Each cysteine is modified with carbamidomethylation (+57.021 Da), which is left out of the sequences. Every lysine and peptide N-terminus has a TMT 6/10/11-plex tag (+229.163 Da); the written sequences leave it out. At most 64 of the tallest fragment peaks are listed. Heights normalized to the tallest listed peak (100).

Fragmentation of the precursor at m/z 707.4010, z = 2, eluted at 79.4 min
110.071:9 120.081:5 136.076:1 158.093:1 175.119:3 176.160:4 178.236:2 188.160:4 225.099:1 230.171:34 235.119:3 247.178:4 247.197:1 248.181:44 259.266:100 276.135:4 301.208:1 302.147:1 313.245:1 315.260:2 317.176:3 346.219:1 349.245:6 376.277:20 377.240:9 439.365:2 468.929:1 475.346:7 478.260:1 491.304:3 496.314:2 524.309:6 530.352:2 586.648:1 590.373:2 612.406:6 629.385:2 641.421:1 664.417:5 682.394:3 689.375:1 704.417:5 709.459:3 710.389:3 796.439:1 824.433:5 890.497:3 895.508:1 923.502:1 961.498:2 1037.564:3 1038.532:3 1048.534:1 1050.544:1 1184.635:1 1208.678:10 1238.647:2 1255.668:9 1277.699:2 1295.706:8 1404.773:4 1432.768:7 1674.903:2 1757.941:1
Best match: FFWNVDK
Probability: 99%
Competing matches: nothing close
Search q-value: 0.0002; Precursor neutral mass: 1412.787 Da; Order not shown by the fragments: none
Fragment annotation: 120.081 imm. F, 230.171 whole tag, 349.245 a1, 376.277 y1, 377.240 b1, 491.304 y2, 496.314 a2, 524.309 b2, 590.373 y3, 682.394 a3, 704.417 y4, 710.389 b3, 796.439 a4, 824.433 b4, 890.497 y5, 895.508 a5, 923.502 b5, 1037.564 y6, 1038.532 b6

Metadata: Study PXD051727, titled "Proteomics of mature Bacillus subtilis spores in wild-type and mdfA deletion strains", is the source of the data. The sample was taken from Bacillus subtilis PY79. Recorded for this sample: strain: PY79; material: mature spores; extract: high pH reversed-phase peptide fraction; fraction: 8. The digesting enzyme was trypsin. Data were collected on Orbitrap Fusion.